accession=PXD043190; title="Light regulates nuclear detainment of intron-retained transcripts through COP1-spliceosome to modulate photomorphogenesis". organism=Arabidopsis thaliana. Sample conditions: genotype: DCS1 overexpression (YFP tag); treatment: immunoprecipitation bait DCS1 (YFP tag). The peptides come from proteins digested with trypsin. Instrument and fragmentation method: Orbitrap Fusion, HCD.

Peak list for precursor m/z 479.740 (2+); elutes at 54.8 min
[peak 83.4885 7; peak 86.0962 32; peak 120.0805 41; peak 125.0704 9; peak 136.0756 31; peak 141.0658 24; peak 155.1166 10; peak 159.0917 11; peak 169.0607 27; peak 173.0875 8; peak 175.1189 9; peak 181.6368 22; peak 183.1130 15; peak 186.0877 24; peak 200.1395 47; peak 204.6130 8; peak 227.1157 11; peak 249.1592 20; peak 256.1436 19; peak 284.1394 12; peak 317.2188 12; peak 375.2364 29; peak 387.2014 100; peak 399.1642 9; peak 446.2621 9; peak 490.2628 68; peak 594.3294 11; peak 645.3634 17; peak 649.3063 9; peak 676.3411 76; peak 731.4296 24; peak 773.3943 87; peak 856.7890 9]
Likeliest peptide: ANPWDLSR (99%)
Mods: none
Formula: C42H63N13O13
Bond coverage: 5 of 7
Termini: one end was not made by the enzyme
Order taken from the database: A1-N2, L6-S7
Annotated peaks: y1 (175.1189), y3 (375.2364), y4 (490.2628), y5 (676.3411), y6 (773.3943), y6++ (387.2014), b2 (186.0877), b2-NH3 (169.0607), int PW-CO (256.1436), int PW (284.1394), int PWD (399.1642), L/I immonium (86.0962), W immonium (159.0917)